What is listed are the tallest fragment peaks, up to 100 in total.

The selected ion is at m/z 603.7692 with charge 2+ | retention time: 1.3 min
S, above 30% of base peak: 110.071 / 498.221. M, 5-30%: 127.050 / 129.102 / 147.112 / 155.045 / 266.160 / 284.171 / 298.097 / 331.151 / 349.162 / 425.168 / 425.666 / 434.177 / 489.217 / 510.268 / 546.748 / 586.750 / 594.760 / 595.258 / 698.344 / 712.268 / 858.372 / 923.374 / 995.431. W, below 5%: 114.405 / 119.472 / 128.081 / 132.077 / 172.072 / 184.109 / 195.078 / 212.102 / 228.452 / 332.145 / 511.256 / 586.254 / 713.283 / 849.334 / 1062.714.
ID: NPHC(cam)TSPEHK, 99%
Calculated mass: 1205.5248 Da | Precursor error: -0.8 ppm | Intensity explained: 77% | Cleavages seen: 7 of 9 | Protein match: Prolow-density lipoprotein receptor-related protein 1 (Lrp1, G3V928) | Observed mass: 1205.524 Da
What each peak is: H immonium 110.071, y1-18 129.102, y1 147.112, a2 184.109, b2-17 195.078, b2 212.102, y2-18 266.160, y2 284.171, int HC(cam) 298.097, b3-18 331.151, b3 349.162, y8-18^2 489.217, y8^2 498.221, y4 510.268, y9^2 546.748, prec-18^2 594.760, prec-17^2 595.258, y6 698.344, y7 858.372, b8 923.374, y8 995.431

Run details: Sampled organism(s): Rattus norvegicus. The study profiles the proteins in two decellularized rat-derived scaffolds to judge their capacity to induce vascular regeneration as vascular grafts. It compares a decellularized polycaprolactone fiber skeleton reinforced biotube with decellularized thoracic artery using label-free proteomics. Sample details: material: decellularized polycaprolactone fiber reinforced biotube. Cleaved with trypsin. Run on Orbitrap Fusion, fragmented with HCD.